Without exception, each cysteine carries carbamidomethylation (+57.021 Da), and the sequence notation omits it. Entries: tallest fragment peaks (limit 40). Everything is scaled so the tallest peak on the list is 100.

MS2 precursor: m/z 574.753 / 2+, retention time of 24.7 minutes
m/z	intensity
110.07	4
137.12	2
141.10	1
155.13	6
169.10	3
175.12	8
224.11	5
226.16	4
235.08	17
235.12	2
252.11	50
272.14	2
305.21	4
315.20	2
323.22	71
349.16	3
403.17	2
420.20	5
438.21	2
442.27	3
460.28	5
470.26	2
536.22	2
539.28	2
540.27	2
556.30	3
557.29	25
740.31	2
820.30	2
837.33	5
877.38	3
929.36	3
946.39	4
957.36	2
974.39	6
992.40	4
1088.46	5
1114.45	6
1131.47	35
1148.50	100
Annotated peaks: 175.12 -> y1; 877.38 -> y6; 992.40 -> y7; 272.14 -> b2; 837.33 -> b6; 974.39 -> b7; 820.30 -> b6-NH3; 957.36 -> b7-NH3; 1148.50 -> precursor; 110.07 -> imm H
Top hit: RDCYQNHR (favoured)
Precursor neutral mass: 1147.491 Da

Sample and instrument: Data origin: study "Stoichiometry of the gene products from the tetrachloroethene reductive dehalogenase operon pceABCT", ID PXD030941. Protein digestion was performed with trypsin. These spectra were measured on Orbitrap Exploris 480.